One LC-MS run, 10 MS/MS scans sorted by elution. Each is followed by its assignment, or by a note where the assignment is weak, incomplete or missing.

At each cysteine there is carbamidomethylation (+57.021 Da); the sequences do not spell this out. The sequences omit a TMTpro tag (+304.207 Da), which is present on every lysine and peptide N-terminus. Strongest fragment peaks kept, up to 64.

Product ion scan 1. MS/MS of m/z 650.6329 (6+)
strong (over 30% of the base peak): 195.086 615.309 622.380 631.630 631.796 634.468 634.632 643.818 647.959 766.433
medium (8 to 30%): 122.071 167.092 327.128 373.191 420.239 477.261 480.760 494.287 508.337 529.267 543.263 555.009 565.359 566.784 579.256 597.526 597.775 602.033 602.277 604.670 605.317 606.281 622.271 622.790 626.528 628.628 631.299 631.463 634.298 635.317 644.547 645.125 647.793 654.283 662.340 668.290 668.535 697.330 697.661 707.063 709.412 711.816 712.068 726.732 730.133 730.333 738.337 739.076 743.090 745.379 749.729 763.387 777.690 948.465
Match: DGQGTAGGHGS[+79.9663]GGGQRPGGGHGSGGGQGPGDGHGSGGGK (60%); alternatively DGQGTAGGHGSGGGQRPGGGHGS[+79.9663]GGGQGPGDGHGSGGGK (30%)
The site of the modification is ambiguous.
Identified fragments (best match): int. GPGD at 327.13; b1 at 420.24; b2 at 477.26; y8 2+ at 480.76; y2 at 508.34; y9-H2O 2+ at 529.27; b9 2+ at 543.26; y3 at 565.36; y10 2+ at 566.78; b3 at 605.32; b11-H3PO4 2+ at 606.28; y11 2+ at 615.31; y4 at 622.38; parent-H3PO4 6+ at 634.30; parent-H3PO4 6+ isotope at 634.47; parent-H3PO4 6+ 2nd isotope at 634.63; y12 2+ at 643.82; parent-NH3 6+ at 647.79; parent-NH3 6+ isotope at 647.96; b4 at 662.34; y5 at 709.41; b5-H2O at 745.38; b5 at 763.39; y6 at 766.43; b8 at 948.47

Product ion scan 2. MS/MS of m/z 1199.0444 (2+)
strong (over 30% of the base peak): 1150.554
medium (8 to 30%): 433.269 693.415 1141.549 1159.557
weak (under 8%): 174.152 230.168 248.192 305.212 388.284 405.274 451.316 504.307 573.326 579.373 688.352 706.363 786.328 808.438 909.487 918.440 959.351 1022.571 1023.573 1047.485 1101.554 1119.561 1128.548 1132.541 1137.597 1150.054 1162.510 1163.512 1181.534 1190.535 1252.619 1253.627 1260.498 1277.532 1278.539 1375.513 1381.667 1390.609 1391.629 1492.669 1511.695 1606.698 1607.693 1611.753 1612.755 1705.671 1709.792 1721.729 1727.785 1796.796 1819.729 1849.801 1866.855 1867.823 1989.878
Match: QAS[+79.9663]DTEEDDITDNQK (98%)
Precursor error: -5.6 ppm
Stretches of unproven order: S3-D4, T5-E6
Identified fragments: cleaved tag at 305.21; a1 at 405.27; b1 at 433.27; y1 at 451.32; b2 at 504.31; b3-H3PO4 at 573.33; y2 at 579.37; b4-H3PO4 at 688.35; y3 at 693.42; b4 at 786.33; y4 at 808.44; y5 at 909.49; b6-H3PO4 at 918.44; y6 at 1022.57; y6 isotope at 1023.57; b7-H3PO4 at 1047.49; y7 at 1137.60; parent-H3PO4 2+ at 1150.05; b8-H3PO4 at 1162.51; b8-H3PO4 isotope at 1163.51; parent-NH3 2+ at 1190.54; y8 at 1252.62; y8 isotope at 1253.63; b9-H3PO4 at 1277.53; b9-H3PO4 isotope at 1278.54; b9 at 1375.51; y9 at 1381.67; b10-H3PO4 at 1390.61; b12-H3PO4 at 1606.70; b12-H3PO4 isotope at 1607.69; y11 at 1611.75

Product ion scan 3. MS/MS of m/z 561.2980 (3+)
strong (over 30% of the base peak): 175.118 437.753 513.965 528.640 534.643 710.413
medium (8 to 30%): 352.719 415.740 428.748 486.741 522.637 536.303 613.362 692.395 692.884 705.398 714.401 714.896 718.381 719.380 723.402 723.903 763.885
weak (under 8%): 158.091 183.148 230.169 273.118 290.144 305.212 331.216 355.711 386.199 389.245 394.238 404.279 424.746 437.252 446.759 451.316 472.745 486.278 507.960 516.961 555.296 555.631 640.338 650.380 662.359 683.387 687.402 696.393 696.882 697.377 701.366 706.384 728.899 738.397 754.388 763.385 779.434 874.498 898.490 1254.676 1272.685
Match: VSGRTS[+79.9663]PPLLDR (60%); alternatively VSGRT[+79.9663]SPPLLDR (30%); alternatively VS[+79.9663]GRTSPPLLDR (5%)
The site of the modification is ambiguous.
Identified fragments (best match): y1-NH3 at 158.09; y1 at 175.12; y2-NH3 at 273.12; y2 at 290.14; cleaved tag at 305.21; b4 2+ at 352.72; y6 2+ at 355.71; y3-NH3 at 386.20; b5-H2O 2+ at 394.24; b1 at 404.28; b6-H3PO4 2+ at 437.75; b7-H3PO4 2+ at 486.28; b6 2+ at 486.74; parent-H3PO4 3+ at 528.64; int. PPLLD at 536.30; parent-H2O 3+ at 555.30; parent-H2O 3+ isotope at 555.63; y5 at 613.36; b9 2+ at 640.34; b4-NH3 at 687.40; b10 2+ at 696.88; b10 2+ isotope at 697.38; b11-H3PO4 2+ at 705.40; y6 at 710.41; b11 2+ at 754.39; y7-H3PO4 at 779.43; b6-H3PO4 at 874.50

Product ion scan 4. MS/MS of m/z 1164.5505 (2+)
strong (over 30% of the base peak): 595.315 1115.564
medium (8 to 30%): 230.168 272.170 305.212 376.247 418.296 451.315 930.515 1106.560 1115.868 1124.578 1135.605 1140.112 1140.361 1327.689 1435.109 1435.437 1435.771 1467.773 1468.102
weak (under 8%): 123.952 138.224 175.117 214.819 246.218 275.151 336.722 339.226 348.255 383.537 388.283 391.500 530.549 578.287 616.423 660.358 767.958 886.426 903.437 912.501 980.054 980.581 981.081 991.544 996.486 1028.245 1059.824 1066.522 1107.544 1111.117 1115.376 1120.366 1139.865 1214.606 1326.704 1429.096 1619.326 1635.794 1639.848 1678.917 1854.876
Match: ASQS[+79.9663]AGDINTIYQPPEPR (75%); alternatively AS[+79.9663]QSAGDINTIYQPPEPR (15%)
The site of the modification is ambiguous.
Identified fragments (best match): y1 at 175.12; y2 at 272.17; cleaved tag at 305.21; a1 at 348.26; b1 at 376.25; y5-NH3 at 578.29; y5 at 595.32; b4-H3PO4 at 660.36; y7 at 886.43; b7-H3PO4 at 903.44; parent-H3PO4 2+ at 1115.56; y10 at 1214.61; y11 at 1327.69; y17-H3PO4 at 1854.88

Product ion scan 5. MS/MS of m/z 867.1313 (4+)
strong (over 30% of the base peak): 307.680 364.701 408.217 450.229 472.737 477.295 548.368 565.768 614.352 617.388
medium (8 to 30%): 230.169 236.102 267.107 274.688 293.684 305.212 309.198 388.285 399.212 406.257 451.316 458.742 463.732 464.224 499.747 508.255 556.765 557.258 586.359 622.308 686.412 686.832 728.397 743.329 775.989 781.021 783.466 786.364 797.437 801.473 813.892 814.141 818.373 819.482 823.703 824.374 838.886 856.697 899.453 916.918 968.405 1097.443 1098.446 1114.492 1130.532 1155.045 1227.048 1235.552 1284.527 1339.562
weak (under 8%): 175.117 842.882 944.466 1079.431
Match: TAHNSEADLEES[+79.9663]FNEHELEPSS[+79.9663]PK (99%)
Precursor error: -10.0 ppm
Stretches of unproven order: E11-H16, E17-E19, P20-S22
Identified fragments: int. EH at 267.11; y2 2+ at 274.69; cleaved tag at 305.21; b3 2+ at 307.68; y3-H3PO4 2+ at 309.20; b4 2+ at 364.70; b5-H2O 2+ at 399.21; b1 at 406.26; b5 2+ at 408.22; y5 2+ at 450.23; y1 at 451.32; b6-H2O 2+ at 463.73; b6-NH3 2+ at 464.22; b6 2+ at 472.74; b2 at 477.30; b7-NH3 2+ at 499.75; b7 2+ at 508.26; y2 at 548.37; b8-H2O 2+ at 556.77; b8-NH3 2+ at 557.26; b8 2+ at 565.77; a3 at 586.36; b3 at 614.35; y3-H3PO4 at 617.39; b9 2+ at 622.31; b10 2+ at 686.83; b4 at 728.40; y5-H3PO4 at 801.47; y5 at 899.45; b6 at 944.47; b16 2+ at 1098.45; b8 at 1130.53

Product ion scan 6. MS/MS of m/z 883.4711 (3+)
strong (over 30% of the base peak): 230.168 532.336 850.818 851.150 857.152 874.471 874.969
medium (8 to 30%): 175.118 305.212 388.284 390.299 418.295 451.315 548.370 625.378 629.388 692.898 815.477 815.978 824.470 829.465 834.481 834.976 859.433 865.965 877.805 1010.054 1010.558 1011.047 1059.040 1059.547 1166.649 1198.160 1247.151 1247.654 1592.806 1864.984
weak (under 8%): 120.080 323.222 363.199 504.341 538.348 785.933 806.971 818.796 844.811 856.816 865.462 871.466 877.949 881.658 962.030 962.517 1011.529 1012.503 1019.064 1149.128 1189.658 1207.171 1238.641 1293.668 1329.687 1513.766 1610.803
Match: LNPPPAPPARS[+79.9663]PTTELSSK (90%)
Precursor error: -12.0 ppm
Stretches of unproven order: P4-A6, P7-S11, P12-L16
Identified fragments: cleaved tag at 305.21; int. PPPA at 363.20; a1 at 390.30; b1 at 418.30; y1 at 451.32; a2 at 504.34; b2 at 532.34; y2 at 538.35; y3 at 625.38; b3 at 629.39; b11-H3PO4 2+ at 692.90; parent-H3PO4 3+ at 850.82; parent-H3PO4 3+ isotope at 851.15; parent-NH3 3+ at 877.81; y13 2+ at 877.95; y17-H3PO4 2+ at 1010.05; y17-H3PO4 2+ isotope at 1010.56; y17 2+ at 1059.04; y17 2+ isotope at 1059.55; y8 at 1166.65

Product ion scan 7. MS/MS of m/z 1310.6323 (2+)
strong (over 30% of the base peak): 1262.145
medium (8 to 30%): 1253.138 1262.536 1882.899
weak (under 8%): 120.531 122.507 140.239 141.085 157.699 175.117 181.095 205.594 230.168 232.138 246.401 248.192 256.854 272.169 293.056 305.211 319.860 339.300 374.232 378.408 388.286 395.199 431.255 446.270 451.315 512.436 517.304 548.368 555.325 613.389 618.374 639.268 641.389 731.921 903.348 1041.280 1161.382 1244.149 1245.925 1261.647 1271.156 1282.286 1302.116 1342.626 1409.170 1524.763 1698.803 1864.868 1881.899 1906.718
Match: S[+79.9663]GPLPSSSGSSSSSSQLSVATLGR (90%)
Precursor error: -8.1 ppm
Stretches of unproven order: S1-L4, P5-V19, T21-L22
Identified fragments: y1 at 175.12; y2 at 232.14; cleaved tag at 305.21; b2-H3PO4 at 431.26; y4 at 446.27; y5 at 517.30; b4-H3PO4 at 641.39; parent-H3PO4 2+ at 1261.65; parent-NH3 2+ at 1302.12; y20-NH3 at 1864.87; y20 at 1881.90

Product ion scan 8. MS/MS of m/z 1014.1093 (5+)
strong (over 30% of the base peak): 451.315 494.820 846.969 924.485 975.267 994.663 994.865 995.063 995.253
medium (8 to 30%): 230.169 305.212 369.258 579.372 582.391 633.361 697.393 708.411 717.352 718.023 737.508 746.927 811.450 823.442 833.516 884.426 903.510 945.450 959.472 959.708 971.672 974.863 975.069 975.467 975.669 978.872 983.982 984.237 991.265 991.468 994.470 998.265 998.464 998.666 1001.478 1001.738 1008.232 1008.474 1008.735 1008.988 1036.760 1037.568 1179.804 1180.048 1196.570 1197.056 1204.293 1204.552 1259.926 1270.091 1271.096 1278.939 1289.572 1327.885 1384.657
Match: EKAEAQQVEALPGPS[+79.9663]LDQWHRSAGEEEDGPVLTDEQK (45%); alternatively EKAEAQQVEALPGPSLDQWHRS[+79.9663]AGEEEDGPVLTDEQK (40%)
The site of the modification is ambiguous.
Identified fragments (best match): cleaved tag at 305.21; y1 at 451.32; y2 at 579.37; b6 2+ at 633.36; b7 2+ at 697.39; y3 at 708.41; b8 2+ at 746.93; b9 2+ at 811.45; y4 at 823.44; b10 2+ at 846.97; b11 2+ at 903.51; y5 at 924.49; y6 at 1037.57

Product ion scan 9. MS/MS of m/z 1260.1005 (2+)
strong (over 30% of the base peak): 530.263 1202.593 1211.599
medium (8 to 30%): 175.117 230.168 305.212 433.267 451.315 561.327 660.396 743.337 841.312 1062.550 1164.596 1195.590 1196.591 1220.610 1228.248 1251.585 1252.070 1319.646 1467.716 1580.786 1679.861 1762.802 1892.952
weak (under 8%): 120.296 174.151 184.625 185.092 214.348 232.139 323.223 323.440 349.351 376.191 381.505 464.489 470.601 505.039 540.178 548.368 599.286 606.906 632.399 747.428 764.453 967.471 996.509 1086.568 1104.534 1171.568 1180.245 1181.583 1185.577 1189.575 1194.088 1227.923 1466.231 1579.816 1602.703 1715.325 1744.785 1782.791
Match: QQVSWEQEFLVGSS[+79.9663]PGGSGR (90%)
Precursor error: +2.0 ppm
Stretches of unproven order: W5-E6, Q7-E8, F9-L10, G12-S14, P15-G16, G17-S18
Identified fragments: y1 at 175.12; y2 at 232.14; cleaved tag at 305.21; y4 at 376.19; b1 at 433.27; y6 at 530.26; b2 at 561.33; y7-H3PO4 at 599.29; a3 at 632.40; b3 at 660.40; y9-H3PO4 at 743.34; b4 at 747.43; y9 at 841.31; b6 at 1062.55; parent-NH3 2+ at 1251.59; b8 at 1319.65; b10 at 1579.82

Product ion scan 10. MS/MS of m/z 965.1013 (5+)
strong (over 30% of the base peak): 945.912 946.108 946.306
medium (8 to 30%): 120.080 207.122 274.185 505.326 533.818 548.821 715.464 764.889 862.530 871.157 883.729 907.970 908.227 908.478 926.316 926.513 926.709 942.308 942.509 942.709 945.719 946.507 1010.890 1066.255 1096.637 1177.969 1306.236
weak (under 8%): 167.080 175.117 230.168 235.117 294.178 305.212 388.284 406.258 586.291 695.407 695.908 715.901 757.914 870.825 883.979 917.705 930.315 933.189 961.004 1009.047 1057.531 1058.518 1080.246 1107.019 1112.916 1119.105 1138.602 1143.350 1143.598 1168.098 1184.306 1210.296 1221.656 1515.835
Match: TVPLFPHPPVPSLSTSESKPPPQPS[+79.9663]PPTS[+79.9663]PVRTPLEVR (70%); alternatively TVPLFPHPPVPSLSTSESKPPPQPS[+79.9663]PPT[+79.9663]SPVRTPLEVR (5%)
The site of the modification is ambiguous.
Identified fragments (best match): imm(F) at 120.08; y1 at 175.12; y2 at 274.19; int. PPV at 294.18; cleaved tag at 305.21; b1 at 406.26; b2 at 505.33; y9 2+ at 533.82; b7 2+ at 548.82; b10 2+ at 695.41; b10 2+ isotope at 695.91; b4 at 715.46; y13-H3PO4 2+ at 715.90; y13 2+ at 764.89; b5 at 862.53; b19 3+ at 870.83; y19-H3PO4 2+ at 1057.53; b7 at 1096.64

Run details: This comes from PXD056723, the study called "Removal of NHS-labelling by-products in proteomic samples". The study's record names Homo sapiens and Bos taurus. The sample: strain: Expi293; material: cell line tryptic peptides; treatment: pooled quench conditions; extract: phosphopeptide enriched (Zr IMAC); pooled channels: Tris, hydroxylamine, methylamine quench. Cleavage enzyme: trypsin. Note that the data were acquired on Orbitrap Ascend with HCD fragmentation.